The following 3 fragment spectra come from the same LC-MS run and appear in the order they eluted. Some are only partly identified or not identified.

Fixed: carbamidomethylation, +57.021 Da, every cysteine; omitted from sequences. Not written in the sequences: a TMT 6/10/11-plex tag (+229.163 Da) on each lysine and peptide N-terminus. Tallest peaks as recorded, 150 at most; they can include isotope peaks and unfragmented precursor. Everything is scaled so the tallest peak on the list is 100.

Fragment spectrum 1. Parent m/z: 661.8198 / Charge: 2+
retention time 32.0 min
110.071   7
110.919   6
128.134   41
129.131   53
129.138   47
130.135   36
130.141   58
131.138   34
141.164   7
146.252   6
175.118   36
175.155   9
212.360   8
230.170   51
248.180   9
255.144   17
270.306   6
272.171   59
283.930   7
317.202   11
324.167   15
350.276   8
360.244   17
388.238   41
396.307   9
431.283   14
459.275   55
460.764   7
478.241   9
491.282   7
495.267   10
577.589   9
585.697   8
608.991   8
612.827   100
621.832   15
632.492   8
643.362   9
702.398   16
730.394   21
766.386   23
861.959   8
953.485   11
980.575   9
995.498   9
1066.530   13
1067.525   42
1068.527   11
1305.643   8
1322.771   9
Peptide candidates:
#1 SAAPSSPGS(+79.97)PR - 99%
Theoretical neutral mass: 1321.6230 Da
Residues the ladder does not order: P4-S5, P7-S9
Explained peaks: 175.12 is y1 | 272.17 is y2 | 317.20 is b1 | 388.24 is b2 | 459.28 is b3 | 643.36 is b5 | 730.39 is b6 | 255.14 is y2-NH3 | 495.27 is y5-H3PO4 | 766.39 is y8-H3PO4 | 953.49 is b9-H3PO4 | 360.24 is a2 | 431.28 is a3 | 702.40 is a6 | 612.83 is parent-H3PO4²⁺ | 230.17 is cleaved tag | 128.13 is reporter ion | 129.13 is reporter ion | 129.14 is reporter ion | 130.14 is reporter ion | 130.14 is reporter ion | 131.14 is reporter ion

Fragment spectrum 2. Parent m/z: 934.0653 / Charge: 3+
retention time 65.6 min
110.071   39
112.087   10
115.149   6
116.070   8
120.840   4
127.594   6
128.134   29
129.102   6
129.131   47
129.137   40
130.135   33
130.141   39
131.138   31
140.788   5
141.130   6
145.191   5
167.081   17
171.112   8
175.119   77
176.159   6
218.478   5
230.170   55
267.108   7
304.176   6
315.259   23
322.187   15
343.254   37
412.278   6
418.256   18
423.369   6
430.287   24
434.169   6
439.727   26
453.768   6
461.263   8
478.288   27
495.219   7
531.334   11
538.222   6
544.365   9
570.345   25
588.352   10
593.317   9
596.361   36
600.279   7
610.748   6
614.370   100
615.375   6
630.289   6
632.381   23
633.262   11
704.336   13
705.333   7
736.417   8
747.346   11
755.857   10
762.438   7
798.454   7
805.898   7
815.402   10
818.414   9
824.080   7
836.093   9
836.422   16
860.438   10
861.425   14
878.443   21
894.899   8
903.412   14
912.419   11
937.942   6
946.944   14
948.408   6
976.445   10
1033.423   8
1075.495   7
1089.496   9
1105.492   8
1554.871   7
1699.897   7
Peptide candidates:
#1 LSTTPS(+79.97)PTS(+79.97)S(+79.97)LHEDGVEDFRR - 35%
#2 LSTTPS(+79.97)PT(+79.97)S(+79.97)SLHEDGVEDFRR - 30%
#3 LSTTPS(+79.97)PT(+79.97)SS(+79.97)LHEDGVEDFRR - 25%
Too few site-determining ions to place the modification firmly.
Explained peaks for the leading candidate: 175.12 is y1 | 478.29 is y3 | 593.32 is y4 | 878.44 is y7 | 439.73 is y7²⁺ | 630.29 is y10²⁺ | 343.25 is b1 | 430.29 is b2 | 531.33 is b3 | 632.38 is b4 | 461.26 is y3-NH3 | 860.44 is y7-H2O | 861.43 is y7-NH3 | 976.45 is y8-NH3 | 1105.49 is y9-NH3 | 412.28 is b2-H2O | 614.37 is b4-H2O | 798.45 is b6-H3PO4 | 315.26 is a1 | 267.11 is int HE | 304.18 is int FR | 495.22 is int LHED | 110.07 is imm(H) | 112.09 is imm(R-NH3) | 230.17 is cleaved tag | 128.13 is reporter ion | 129.13 is reporter ion | 129.14 is reporter ion | 130.14 is reporter ion | 130.14 is reporter ion | 131.14 is reporter ion | 615.38 is b4-H2O+i

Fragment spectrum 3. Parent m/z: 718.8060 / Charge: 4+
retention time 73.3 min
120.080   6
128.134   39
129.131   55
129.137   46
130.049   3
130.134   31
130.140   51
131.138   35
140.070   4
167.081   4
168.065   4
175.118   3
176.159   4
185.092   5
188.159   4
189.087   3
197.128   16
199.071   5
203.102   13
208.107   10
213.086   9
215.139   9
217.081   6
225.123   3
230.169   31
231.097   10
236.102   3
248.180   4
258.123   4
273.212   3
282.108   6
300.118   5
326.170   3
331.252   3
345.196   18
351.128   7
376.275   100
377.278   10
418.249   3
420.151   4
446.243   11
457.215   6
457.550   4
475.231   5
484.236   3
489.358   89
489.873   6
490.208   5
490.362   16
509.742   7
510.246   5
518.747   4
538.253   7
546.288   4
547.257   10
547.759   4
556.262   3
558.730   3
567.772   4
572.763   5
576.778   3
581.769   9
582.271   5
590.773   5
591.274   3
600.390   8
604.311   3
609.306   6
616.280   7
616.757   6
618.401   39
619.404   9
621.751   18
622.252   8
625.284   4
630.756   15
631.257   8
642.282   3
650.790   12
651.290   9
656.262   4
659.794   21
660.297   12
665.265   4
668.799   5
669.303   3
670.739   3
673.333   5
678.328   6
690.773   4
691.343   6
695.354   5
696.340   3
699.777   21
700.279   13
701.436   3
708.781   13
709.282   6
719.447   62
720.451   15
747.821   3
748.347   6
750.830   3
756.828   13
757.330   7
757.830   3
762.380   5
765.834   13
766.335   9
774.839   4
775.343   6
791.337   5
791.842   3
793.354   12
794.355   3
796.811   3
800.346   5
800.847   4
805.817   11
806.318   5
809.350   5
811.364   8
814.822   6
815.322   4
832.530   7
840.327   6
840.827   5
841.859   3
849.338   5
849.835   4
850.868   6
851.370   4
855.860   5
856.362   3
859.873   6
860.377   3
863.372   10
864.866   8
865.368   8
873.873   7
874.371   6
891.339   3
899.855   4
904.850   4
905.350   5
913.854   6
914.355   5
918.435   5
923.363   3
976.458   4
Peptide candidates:
#1 DTYSDRS(+79.97)GS(+79.97)SS(+79.97)PDSEITELK - 20%
#2 DTYSDRS(+79.97)GSS(+79.97)S(+79.97)PDSEITELK - 15%
#3 DTYSDRS(+79.97)GSSS(+79.97)PDS(+79.97)EITELK - 15%
#4 DTYS(+79.97)DRSGS(+79.97)SS(+79.97)PDSEITELK - 5%
Too few site-determining ions to place the modification firmly.
Explained peaks for the leading candidate: 376.28 is y1 | 489.36 is y2 | 618.40 is y3 | 832.53 is y5 | 345.20 is b1 | 446.24 is b2 | 609.31 is b3 | 696.34 is b4 | 811.36 is b5 | 484.24 is b6²⁺ | 600.39 is y3-H2O | 701.44 is y4-H2O | 678.33 is b4-H2O | 793.35 is b5-H2O | 475.23 is b6-H2O²⁺ | 518.75 is b7-H3PO4²⁺ | 558.73 is b7-H2O²⁺ | 547.26 is b8-H3PO4²⁺ | 630.76 is b9-H3PO4²⁺ | 670.74 is b9-H2O²⁺ | 418.25 is a2 | 282.11 is int PDS-H2O | 300.12 is int PDS | 230.17 is cleaved tag | 128.13 is reporter ion | 129.13 is reporter ion | 129.14 is reporter ion | 130.13 is reporter ion | 130.14 is reporter ion | 131.14 is reporter ion | 377.28 is y1+i | 490.36 is y2+i | 547.76 is b8-H3PO4²⁺+i | 619.40 is y3+i | 631.26 is b9-H3PO4²⁺+i | 794.36 is b5-H2O+i

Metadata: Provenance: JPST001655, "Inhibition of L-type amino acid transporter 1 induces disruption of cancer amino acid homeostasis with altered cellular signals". The analysed material came from Homo sapiens. Sample details: material: biliary tract cancer cells; strain: KKU-100; time: 30 min; extract: Fe(III)-IMAC phosphopeptide enrichment. Digestion of the proteins employed trypsin. Source instrument: Q Exactive.